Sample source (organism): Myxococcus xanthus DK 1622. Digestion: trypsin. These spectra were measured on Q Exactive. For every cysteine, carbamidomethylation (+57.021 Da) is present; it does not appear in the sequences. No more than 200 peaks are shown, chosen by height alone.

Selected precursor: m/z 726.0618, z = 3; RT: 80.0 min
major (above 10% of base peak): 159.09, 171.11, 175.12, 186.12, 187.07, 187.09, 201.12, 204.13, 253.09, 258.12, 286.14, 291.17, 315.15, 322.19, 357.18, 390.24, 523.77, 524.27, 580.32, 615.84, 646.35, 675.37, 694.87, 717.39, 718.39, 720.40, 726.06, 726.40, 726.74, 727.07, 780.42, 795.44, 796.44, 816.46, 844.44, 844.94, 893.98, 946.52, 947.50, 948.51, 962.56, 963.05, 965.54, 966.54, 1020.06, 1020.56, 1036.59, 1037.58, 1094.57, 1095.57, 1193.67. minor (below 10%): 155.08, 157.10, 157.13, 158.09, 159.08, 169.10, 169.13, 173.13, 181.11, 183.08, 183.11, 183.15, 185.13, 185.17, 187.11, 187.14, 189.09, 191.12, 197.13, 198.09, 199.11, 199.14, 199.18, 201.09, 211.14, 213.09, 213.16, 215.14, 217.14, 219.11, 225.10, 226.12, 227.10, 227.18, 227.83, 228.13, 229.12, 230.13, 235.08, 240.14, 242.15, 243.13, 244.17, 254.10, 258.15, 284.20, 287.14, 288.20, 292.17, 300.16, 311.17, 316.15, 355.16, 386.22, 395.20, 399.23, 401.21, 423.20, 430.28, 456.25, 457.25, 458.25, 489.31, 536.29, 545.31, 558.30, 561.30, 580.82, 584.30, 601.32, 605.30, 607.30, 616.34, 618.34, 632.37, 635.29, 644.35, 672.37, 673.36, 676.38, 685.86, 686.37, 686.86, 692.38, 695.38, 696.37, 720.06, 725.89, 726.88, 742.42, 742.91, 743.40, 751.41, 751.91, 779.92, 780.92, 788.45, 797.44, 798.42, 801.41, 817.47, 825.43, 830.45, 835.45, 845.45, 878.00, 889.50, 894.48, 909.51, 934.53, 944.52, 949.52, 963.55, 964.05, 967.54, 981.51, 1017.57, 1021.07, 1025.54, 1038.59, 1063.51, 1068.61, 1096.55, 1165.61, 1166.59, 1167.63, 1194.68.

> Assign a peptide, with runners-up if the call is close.
HDGLLRPEQIAGTLGEVVSGK [very strong, 99%]

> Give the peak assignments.
y(2)+ +GK 204.13, y(3)+ +S 291.17, y(4)+ +V 390.24, y(5)+ +V 489.31, y(6)+ +E 618.34, y(7)+ +G 675.37, y(8)+ +L 788.45, y(9)+ +T 889.50, y(10)+ +G 946.52, y(11)+ +A 1017.57, y(15)++ 742.91, y(19)++ 962.56, y(20)++ +D 1020.06, b(2)+ +HD 253.09, b(4)+ +GL 423.20, b(5)+ +L 536.29, b(6)+ +R 692.38, b(9)++ +PEQ 523.77, b(10)++ +I 580.32, b(11)++ +A 615.84, b(12)++ +G 644.35, b(13)++ +T 694.87, b(14)++ +L 751.41, b(15)++ +G 779.92, b(16)++ +E 844.44, b(17)++ +V 893.98, y(2)-H2O+ 186.12, y(2)-NH3+ 187.11, y(6)-NH3+ 601.32, b(2)-H2O+ 235.08, b(7)-H2O++ 386.22, b(13)-H2O++ 685.86, b(14)-H2O++ 742.42, b(16)-H2O++ 835.45, a(2)+ 225.10, p-H2O+++ 720.06, p-NH3+++ 720.40, p+++ 726.06, internal IAG 242.15, internal GLL 284.20, internal DGL 286.14, internal LGE 300.16, internal PEQ 355.16, internal DGLL 399.23, internal TLGE 401.21, b(2)+ iso1 254.10, internal DGL iso1 287.14, y(3)+ iso1 292.17, b(9)++ iso1 524.27, b(10)++ iso1 580.82, b(11)++ iso1 616.34, p+++ iso1 726.40, p+++ iso2 726.74, p+++ iso3 727.07, b(14)++ iso1 751.91, b(15)++ iso1 780.42, b(15)++ iso2 780.92, b(16)++ iso1 844.94, b(16)++ iso2 845.45, b(17)++ iso1 894.48, y(20)++ iso1 1020.56, y(20)++ iso2 1021.07

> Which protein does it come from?
Putative alanine dehydrogenase (MXAN_7463, Q1CVK6), residues 254 to 274.

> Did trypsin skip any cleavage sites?
Zero missed sites.